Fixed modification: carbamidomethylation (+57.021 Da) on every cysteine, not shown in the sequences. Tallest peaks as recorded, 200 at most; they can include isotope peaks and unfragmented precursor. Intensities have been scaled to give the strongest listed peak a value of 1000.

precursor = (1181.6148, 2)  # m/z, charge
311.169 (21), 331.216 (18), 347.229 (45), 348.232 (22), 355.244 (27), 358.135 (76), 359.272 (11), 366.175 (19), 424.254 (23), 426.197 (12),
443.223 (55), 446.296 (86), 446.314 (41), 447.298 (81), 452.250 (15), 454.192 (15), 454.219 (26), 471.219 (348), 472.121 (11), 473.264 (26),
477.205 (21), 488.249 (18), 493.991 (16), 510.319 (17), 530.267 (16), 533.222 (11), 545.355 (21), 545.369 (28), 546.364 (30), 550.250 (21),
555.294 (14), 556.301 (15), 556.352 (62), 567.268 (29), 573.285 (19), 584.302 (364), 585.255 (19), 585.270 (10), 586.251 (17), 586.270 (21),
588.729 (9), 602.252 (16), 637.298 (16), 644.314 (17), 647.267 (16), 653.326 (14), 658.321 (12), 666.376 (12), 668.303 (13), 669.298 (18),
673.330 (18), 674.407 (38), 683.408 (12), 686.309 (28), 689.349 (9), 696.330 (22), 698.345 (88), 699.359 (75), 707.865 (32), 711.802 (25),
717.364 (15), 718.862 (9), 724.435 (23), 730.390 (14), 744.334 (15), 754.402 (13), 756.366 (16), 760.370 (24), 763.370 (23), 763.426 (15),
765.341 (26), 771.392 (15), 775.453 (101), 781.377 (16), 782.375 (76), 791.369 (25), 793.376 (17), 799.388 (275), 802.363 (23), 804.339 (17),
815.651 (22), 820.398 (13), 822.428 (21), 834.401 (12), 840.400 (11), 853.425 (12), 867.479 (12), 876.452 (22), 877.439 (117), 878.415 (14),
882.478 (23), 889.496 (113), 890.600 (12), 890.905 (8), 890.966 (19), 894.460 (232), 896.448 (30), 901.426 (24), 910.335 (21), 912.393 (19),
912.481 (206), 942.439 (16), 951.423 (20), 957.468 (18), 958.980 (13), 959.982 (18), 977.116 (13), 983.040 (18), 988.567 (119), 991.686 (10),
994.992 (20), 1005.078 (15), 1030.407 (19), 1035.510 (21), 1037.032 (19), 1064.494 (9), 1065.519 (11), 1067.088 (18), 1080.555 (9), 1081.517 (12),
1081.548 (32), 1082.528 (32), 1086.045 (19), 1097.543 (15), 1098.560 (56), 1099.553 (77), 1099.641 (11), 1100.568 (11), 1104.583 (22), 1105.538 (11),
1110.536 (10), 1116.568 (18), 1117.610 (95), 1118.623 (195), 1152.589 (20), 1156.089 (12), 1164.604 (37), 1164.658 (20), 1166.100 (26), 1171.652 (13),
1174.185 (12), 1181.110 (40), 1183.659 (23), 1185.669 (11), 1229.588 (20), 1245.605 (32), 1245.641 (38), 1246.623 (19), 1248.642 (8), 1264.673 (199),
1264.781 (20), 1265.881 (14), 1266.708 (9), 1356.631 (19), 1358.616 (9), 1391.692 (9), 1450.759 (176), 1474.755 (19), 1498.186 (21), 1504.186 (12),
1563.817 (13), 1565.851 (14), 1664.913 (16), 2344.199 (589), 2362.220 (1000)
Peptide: DNQLINTLWFEVNTEVVSLK 99%
Modified residues: none; Formula: C107H168N26O34; Theoretical neutral mass: 2361.2216 Da; Intensity explained: 53%; Backbone bonds with an ion: 16 of 19; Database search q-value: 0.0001; Observed mass: 2361.215 Da; Order taken from the database: D1-N2, S18-K20
Annotation:
347.229	y3 +SLK
446.296	y4 +V
545.369	y5 +V
674.407	y6 +E
775.453	y7 +T
889.496	y8 +N
988.567	y9 +V
1117.610	y10 +E
1264.673	y11 +F
1450.759	y12 +W
1067.088	y18++
358.135	b3 +DNQ
471.219	b4 +L
584.302	b5 +I
698.345	b6 +N
799.388	b7 +T
912.481	b8 +L
1098.560	b9 +W
1245.641	b10 +F
717.364	y12-NH3++
454.192	b4-NH3
781.377	b7-H2O
782.375	b7-NH3
894.460	b8-H2O
1080.555	b9-H2O
1081.517	b9-NH3
443.223	a4
2362.220	precursor
348.232	y3 iso1

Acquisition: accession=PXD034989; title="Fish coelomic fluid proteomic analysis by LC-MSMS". The digestion used trypsin. The measurements were made on timsTOF Pro.